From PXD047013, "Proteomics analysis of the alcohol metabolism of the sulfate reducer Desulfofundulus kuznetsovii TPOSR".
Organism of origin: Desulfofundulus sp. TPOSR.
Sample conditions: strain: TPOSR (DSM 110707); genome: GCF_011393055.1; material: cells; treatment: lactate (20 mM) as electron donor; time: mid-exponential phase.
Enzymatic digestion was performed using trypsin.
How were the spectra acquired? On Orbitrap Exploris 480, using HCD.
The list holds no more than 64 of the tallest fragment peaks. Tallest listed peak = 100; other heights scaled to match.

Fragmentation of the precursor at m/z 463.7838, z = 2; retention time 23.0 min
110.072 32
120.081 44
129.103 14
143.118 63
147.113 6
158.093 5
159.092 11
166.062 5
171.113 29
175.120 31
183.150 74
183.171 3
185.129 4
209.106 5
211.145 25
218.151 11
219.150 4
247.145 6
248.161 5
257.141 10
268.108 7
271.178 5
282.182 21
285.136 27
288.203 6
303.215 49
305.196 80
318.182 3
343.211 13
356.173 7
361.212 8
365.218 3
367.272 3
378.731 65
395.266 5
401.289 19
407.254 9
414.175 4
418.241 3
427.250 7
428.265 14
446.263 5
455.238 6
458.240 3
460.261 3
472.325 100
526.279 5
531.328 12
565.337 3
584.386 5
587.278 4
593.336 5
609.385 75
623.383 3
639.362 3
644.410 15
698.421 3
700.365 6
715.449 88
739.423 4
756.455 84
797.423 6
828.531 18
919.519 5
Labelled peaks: immonium H (110.072), immonium F (120.081), a2 (143.118), y1-NH3 (158.093), b2 (171.113), y1 (175.120), AI internal (185.129), HA internal (209.106), VF-CO internal (219.150), VF internal (247.145), FH-CO internal (257.141), y2-NH3 (271.178), FH internal (285.136), y2 (288.203), y5++ (305.196), b3 (318.182), FHA internal (356.173), y6++ (378.731), y3 (401.289), y7++ (428.265), b4 (455.238), y4 (472.325), b5 (526.279), y5 (609.385), b6 (639.362), y6-NH3 (739.423), y6 (756.455)
Peptide candidates:
1. AVFHAILR (prob. 0.99)
PTMs: none | Molecular formula: C44H71N13O9 | Monoisotopic mass: 925.5498 Da | Mass error: +3.5 ppm | Matched intensity: 61% | Bonds covered: 7 of 7 | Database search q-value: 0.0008 | Termini: one end was not made by the enzyme